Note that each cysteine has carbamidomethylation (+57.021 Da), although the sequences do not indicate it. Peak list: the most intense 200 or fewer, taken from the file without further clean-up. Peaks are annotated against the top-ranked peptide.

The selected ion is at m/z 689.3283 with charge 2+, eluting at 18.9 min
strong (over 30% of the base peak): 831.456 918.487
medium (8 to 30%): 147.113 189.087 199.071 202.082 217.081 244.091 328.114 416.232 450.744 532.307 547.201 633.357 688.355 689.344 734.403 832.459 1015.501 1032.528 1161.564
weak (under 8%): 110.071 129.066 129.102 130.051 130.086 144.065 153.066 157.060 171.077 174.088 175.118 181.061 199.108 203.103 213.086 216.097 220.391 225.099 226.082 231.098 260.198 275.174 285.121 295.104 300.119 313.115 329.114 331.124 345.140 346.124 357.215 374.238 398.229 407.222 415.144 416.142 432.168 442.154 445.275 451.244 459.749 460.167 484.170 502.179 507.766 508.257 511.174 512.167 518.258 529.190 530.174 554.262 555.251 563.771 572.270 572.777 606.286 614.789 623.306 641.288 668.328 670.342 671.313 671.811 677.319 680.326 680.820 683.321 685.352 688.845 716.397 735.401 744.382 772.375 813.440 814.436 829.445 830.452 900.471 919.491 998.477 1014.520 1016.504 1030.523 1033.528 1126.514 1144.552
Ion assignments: 147.113 = y1, 260.198 = y2, 374.238 = y3, 445.275 = y4, 532.307 = y5, 633.357 = y6, 734.403 = y7, 831.456 = y8, 416.232 = y8^2+, 918.487 = y9, 459.749 = y9^2+, 1032.528 = y10, 1161.564 = y11, 217.081 = b2, 346.124 = b3, 460.167 = b4, 547.201 = b5, 129.102 = y1-H2O, 130.086 = y1-NH3, 357.215 = y3-NH3, 716.397 = y7-H2O, 813.440 = y8-H2O, 407.222 = y8-H2O^2+, 900.471 = y9-H2O, 450.744 = y9-H2O^2+, 1014.520 = y10-H2O, 1015.501 = y10-NH3, 507.766 = y10-H2O^2+, 508.257 = y10-NH3^2+, 1144.552 = y11-NH3, 623.306 = y12-NH3^2+, 199.071 = b2-H2O, 328.114 = b3-H2O, 442.154 = b4-H2O, 529.190 = b5-H2O, 530.174 = b5-NH3, 189.087 = a2, 432.168 = a4, 680.326 = p-H2O^2+, 174.088 = internal NS-CO, 199.108 = internal PT, 202.082 = internal NS, 203.103 = internal TT, 213.086 = internal TE-H2O, 216.097 = internal EN-CO, 226.082 = internal EN-H2O, 231.098 = internal TE, 244.091 = internal EN, 313.115 = internal ENS-H2O, 331.124 = internal ENS, 345.140 = internal TEN, 572.270 = internal PTTSAN, 329.114 = b3-H2O M+1, 451.244 = y9-H2O^2+ M+1, 735.401 = y7 M+1, 814.436 = y8-H2O M+1, 832.459 = y8 M+1, 919.491 = y9 M+1, 1016.504 = y10-NH3 M+1, 1033.528 = y10 M+1
Top candidate: DTENSPTTSANLK
Match confidence: 0.99
Not ruled out: none
Formula: C55H92N16O25; Protein: Breast carcinoma-amplified sequence 1 homolog (Bcas1, Q80YN3); Residues: 356-368; Measured neutral mass: 1376.642 Da; Order taken from the database: D1-T2

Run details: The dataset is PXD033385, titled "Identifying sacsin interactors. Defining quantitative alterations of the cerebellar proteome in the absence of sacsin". Organisms in this study: Homo sapiens and Mus musculus. The sample: strain: C57BL/6; material: cerebellum; genotype: wild type; extract: whole tissue lysate (8 M urea); method: Orbitrap Exploris 480. Enzyme used for proteolysis: trypsin. Acquired with HCD fragmentation.